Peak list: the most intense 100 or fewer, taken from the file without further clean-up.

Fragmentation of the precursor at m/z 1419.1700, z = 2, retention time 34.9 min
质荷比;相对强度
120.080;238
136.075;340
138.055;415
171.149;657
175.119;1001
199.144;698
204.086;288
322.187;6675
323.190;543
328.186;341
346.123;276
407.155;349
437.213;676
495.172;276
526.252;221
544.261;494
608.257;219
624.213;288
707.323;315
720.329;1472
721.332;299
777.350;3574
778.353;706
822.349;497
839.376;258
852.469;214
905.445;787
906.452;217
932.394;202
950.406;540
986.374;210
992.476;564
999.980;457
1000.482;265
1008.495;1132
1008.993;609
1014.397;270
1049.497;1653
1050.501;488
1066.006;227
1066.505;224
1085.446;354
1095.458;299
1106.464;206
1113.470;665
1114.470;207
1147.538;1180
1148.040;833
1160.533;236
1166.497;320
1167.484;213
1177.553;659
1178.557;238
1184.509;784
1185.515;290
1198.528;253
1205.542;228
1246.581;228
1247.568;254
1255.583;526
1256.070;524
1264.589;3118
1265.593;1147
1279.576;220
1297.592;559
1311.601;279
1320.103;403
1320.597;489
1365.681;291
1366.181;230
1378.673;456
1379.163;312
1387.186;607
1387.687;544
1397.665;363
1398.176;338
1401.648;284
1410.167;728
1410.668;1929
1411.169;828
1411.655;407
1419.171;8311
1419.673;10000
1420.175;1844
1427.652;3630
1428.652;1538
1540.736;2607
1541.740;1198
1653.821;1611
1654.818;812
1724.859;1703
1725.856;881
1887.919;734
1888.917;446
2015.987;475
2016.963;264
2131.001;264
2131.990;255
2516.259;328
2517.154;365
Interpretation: VVETDYDQYALLYSQGSKGPGEDFR
Probability correct: 99%
Modifications: none; Mass error: +2.2 ppm; Share of listed intensity explained: 89%; Protein match: Prostaglandin-H2 D-isomerase (PTGDS, P41222); Position in protein: 120-144; Protein's organism: Homo sapiens; Measured neutral mass: 2836.325 Da; Order not shown by the fragments: T4-D5, P20-E22
Identified fragments:
| m/z | ion |
|---|---|
| 120.080 | Imm-F |
| 136.075 | Imm-Y |
| 171.149 | a(2) |
| 175.119 | y(1) |
| 199.144 | b(2) |
| 322.187 | y(2) |
| 323.190 | y(2) iso1 |
| 328.186 | b(3) |
| 346.123 | internal ETD |
| 407.155 | internal YDQ |
| 437.213 | y(3) |
| 495.172 | internal TDYD |
| 526.252 | b(5)-H2O |
| 544.261 | b(5) |
| 707.323 | b(6) |
| 720.329 | y(6) |
| 721.332 | y(6) iso1 |
| 777.350 | y(7) |
| 778.353 | y(7) iso1 |
| 822.349 | b(7) |
| 905.445 | y(8) |
| 906.452 | y(8) iso1 |
| 932.394 | b(8)-H2O |
| 950.406 | b(8) |
| 992.476 | y(9) |
| 999.980 | y(18)-NH3^2 |
| 1000.482 | y(18)-NH3^2 iso1 |
| 1008.495 | y(18)^2 |
| 1008.993 | y(18)^2 iso1 |
| 1049.497 | y(10) |
| 1050.501 | y(10) iso1 |
| 1066.006 | y(19)^2 |
| 1066.505 | y(19)^2 iso1 |
| 1095.458 | b(9)-H2O |
| 1113.470 | b(9) |
| 1114.470 | b(9) iso1 |
| 1147.538 | y(20)^2 |
| 1148.040 | y(20)^2 iso1 |
| 1160.533 | y(11)-NH3 |
| 1166.497 | b(10)-H2O |
| 1167.484 | b(10)-NH3 |
| 1177.553 | y(11) |
| 1178.557 | y(11) iso1 |
| 1184.509 | b(10) |
| 1185.515 | b(10) iso1 |
| 1246.581 | y(12)-H2O |
| 1247.568 | y(12)-NH3 |
| 1255.583 | y(22)^2 |
| 1264.589 | y(12) |
| 1265.593 | y(12) iso1 |
| 1279.576 | b(11)-H2O |
| 1297.592 | b(11) |
| 1320.103 | y(23)^2 |
| 1320.597 | y(23)^2 iso1 |
| 1410.167 | precursor-H2O^2 |
| 1410.668 | b(12) |
| 1419.171 | precursor^2 |
| 1419.673 | precursor^2 iso1 |
| 1420.175 | precursor^2 iso2 |
| 1427.652 | y(13) |
| 1428.652 | y(13) iso1 |
| 1540.736 | y(14) |
| 1541.740 | y(14) iso1 |
| 1653.821 | y(15) |
| 1654.818 | y(15) iso1 |
| 1724.859 | y(16) |
| 1725.856 | y(16) iso1 |
| 1887.919 | y(17) |
| 1888.917 | y(17) iso1 |
| 2015.987 | y(18) |
| 2131.001 | y(19) |
| 2131.990 | y(19) iso1 |

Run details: Sample species: Homo sapiens. Sample conditions: material: urine; clinical group: healthy; extract: protein fraction (ultrafiltration retentate, digested); fraction: fraction 6; method: LC-MS/MS, Q Exactive. Fragmentation was carried out by HCD.